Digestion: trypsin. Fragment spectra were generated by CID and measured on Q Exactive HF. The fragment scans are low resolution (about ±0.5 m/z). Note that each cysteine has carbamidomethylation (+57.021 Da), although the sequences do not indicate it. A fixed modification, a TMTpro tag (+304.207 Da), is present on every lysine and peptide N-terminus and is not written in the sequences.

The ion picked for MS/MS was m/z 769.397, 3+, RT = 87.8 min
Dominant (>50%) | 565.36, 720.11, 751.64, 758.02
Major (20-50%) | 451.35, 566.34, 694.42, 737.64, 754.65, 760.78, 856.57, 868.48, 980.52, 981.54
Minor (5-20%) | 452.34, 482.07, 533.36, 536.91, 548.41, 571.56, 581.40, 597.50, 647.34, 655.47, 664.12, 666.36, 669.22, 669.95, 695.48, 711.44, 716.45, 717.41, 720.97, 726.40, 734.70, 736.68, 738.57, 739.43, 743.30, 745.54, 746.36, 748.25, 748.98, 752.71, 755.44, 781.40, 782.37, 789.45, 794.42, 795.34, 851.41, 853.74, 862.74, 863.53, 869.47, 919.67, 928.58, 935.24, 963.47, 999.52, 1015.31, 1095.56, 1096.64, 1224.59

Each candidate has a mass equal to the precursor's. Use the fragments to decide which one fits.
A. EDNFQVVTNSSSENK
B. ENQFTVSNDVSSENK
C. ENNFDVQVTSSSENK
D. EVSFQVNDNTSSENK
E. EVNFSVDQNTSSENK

Selected: E, EVNFSVDQNTSSENK.

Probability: 99%
Annotated peaks:
m/z 720.11: b10^2
m/z 565.36: y2
m/z 754.65: b11-H2O^2
m/z 451.35: y1
m/z 694.42: y3
m/z 980.52: b6
m/z 868.48: y5
m/z 566.34: y2+i
m/z 548.41: b7^2 or y2-NH3
m/z 781.40: y4
m/z 664.12: y9^2
m/z 963.47: b6-NH3
m/z 695.48: y3+i
m/z 794.42: b4
m/z 1095.56: b7
m/z 533.36: b2
m/z 851.41: y5-NH3
m/z 869.47: y5+i
m/z 647.34: b3
m/z 452.34: y1+i
m/z 1096.64: b7+i
m/z 919.67: b14-H2O^2
m/z 597.50: y8-H2O^2